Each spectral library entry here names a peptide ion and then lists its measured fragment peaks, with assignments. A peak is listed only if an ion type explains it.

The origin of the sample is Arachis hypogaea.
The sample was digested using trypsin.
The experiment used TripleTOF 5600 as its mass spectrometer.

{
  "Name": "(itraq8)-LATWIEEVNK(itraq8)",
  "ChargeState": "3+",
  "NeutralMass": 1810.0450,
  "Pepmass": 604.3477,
  "mz": [418.290,159.091,590.375,572.361,489.326,565.359,451.317,776.433,776.461,259.094,748.462,664.424,243.135,758.444,1147.624,922.518,647.400,889.558,390.296,548.334,461.339,1018.573],
  "rel": [100,89,88,77,75,71,51,41,39,24,23,16,15,13,13,13,11,11,10,10,9,9],
  "label": ["b1","immonium W","b3","b3-H2O","b2","y2","y1","y4-NH3","b4","internal EE","a4","y3","internal IE","b4-H2O","b7","y5","y3-NH3","b5","a1","y2-NH3","a2","b6"]
}
Match probability: 99%